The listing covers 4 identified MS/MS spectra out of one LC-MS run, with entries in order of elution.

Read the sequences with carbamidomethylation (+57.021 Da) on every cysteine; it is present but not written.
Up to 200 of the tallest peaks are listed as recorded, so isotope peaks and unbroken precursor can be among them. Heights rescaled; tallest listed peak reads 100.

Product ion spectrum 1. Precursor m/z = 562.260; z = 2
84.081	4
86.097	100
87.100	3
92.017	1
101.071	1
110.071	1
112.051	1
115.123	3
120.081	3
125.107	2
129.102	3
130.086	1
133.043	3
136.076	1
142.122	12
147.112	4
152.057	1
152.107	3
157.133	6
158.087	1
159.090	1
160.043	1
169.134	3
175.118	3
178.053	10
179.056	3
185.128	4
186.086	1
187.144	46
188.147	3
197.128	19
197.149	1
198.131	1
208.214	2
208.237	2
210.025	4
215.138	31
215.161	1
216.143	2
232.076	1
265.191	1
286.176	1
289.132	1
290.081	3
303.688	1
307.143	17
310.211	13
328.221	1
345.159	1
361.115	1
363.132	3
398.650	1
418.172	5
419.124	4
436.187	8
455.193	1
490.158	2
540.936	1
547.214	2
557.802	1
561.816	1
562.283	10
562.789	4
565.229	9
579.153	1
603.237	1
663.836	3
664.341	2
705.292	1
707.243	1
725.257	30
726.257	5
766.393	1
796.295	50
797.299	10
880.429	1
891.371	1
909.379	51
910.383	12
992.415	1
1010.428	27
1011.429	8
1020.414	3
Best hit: ITLACEECK (prob. 99%)
Modifications: only the fixed ones | Intensity explained: 84% | Measured neutral mass: 1122.505 Da
Annotation: imm(K-NH3) 84.081, imm(L/I) 86.097, imm(L/I) 13C 87.100, y1-H2O 129.102, y1-NH3 130.086, imm(C(cam)) 133.043, y1 147.112, internal-LA-CO 157.133, internal-LA 185.128, a2 187.144, a2 13C 188.147, b2-H2O 197.128, b2-H2O 13C 198.131, b2 215.138, b2 13C 216.143, internal-AC 232.076, internal-TLA 286.176, y2-H2O 289.132, internal-CE 290.081, y2 307.143, b3-H2O 310.211, b3 328.221, internal-LAC 345.159, internal-ACE 361.115, y5 2+ 363.132, y6 2+ 398.650, y3-H2O 418.172, internal-CEE 419.124, y3 436.187, y7 2+ 455.193, internal-ACEE 490.158, y4-H2O 547.214, y4 565.229, internal-CEEC 579.153, y5-H2O 707.243, y5 725.257, y5 13C 726.257, y6 796.295, y6 13C 797.299, y7-H2O 891.371, y7 909.379, y7 13C 910.383, y8-H2O 992.415, y8 1010.428, y8 13C 1011.429

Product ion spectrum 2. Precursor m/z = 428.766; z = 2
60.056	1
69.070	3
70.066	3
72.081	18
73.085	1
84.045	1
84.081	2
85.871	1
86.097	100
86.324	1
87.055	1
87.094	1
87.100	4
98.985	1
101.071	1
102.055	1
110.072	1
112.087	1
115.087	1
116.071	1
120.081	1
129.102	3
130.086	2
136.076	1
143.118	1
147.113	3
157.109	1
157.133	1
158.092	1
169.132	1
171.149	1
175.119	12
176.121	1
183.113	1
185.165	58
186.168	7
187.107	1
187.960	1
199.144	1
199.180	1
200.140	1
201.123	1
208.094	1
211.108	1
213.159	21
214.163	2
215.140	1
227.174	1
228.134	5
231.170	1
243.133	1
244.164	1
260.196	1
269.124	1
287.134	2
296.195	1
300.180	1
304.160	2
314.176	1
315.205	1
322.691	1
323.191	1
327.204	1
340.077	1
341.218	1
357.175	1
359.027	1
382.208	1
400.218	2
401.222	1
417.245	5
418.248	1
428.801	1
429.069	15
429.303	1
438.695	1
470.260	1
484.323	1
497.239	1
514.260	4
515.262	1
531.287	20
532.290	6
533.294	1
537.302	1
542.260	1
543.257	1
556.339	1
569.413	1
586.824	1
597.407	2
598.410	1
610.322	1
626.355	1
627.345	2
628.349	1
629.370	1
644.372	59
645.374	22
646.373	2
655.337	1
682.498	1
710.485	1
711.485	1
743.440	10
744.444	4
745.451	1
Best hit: IVINLER (prob. 99%)
Modifications: none | Intensity explained: 86% | Measured neutral mass: 855.517 Da
Annotation: imm(V) 72.081, imm(V) 13C 73.085, imm(E-H2O) 84.045, imm(L/I) 86.097, imm(N) 87.055, imm(E) 102.055, imm(R-NH3) 112.087, y1-H2O 157.109, y1-NH3 158.092, y1 175.119, y1 13C 176.121, a2 185.165, a2 13C 186.168, internal-IN-CO 200.140, b2 213.159, b2 13C 214.163, internal-LE-CO 215.140, internal-IN 228.134, internal-LE 243.133, y2-NH3 287.134, y2 304.160, y5-NH3 2+ 314.176, y5 2+ 322.691, y5 2+ 13C 323.191, internal-VIN 327.204, internal-INL 341.218, internal-NLE 357.175, y3-NH3 400.218, y3-NH3 13C 401.222, y3 417.245, y3 13C 418.248, internal-INLE 470.260, y4-NH3 514.260, y4-NH3 13C 515.262, y4 531.287, y4 13C 532.290, y4 13C2 533.294, y5-H2O 626.355, y5-NH3 627.345, y5-NH3 13C 628.349, y5 644.372, y5 13C 645.374, y5 13C2 646.373, y6 743.440, y6 13C 744.444, y6 13C2 745.451

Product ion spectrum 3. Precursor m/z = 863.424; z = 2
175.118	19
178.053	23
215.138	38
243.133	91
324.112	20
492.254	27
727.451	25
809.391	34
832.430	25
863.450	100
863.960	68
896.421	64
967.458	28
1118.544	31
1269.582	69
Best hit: ELLTSGGTASGPVSFM(+15.99)R (prob. 90%)
Modifications: oxidation on M16 | Intensity explained: 64% | Measured neutral mass: 1724.833 Da
Annotation: y1 175.118, a2 215.138, b2 243.133, y4-CH4SO 492.254, y7 809.391, y8-CH4SO 832.430, y8 896.421, y9 967.458, y12-CH4SO 1118.544, y13 1269.582

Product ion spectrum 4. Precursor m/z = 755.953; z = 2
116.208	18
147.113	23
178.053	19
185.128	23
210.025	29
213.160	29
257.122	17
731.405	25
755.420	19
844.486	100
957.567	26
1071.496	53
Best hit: ALAGQLIIQSAVGAAK (prob. 90%)
Modifications: none | Intensity explained: 56% | Measured neutral mass: 1509.891 Da
Annotation: y1 147.113, b2 185.128, internal-AGQ 257.122, y8 731.405, y9 844.486, y10 957.567

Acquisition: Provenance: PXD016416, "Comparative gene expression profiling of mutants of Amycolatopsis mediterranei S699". The sample originates from Amycolatopsis mediterranei S699. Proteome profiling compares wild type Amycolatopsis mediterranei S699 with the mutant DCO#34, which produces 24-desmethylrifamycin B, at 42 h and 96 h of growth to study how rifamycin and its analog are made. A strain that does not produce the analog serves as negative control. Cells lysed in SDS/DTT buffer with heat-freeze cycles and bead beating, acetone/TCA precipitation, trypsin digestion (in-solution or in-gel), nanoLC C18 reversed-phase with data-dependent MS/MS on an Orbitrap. Protein digestion was performed with trypsin. Data were collected on Q Exactive.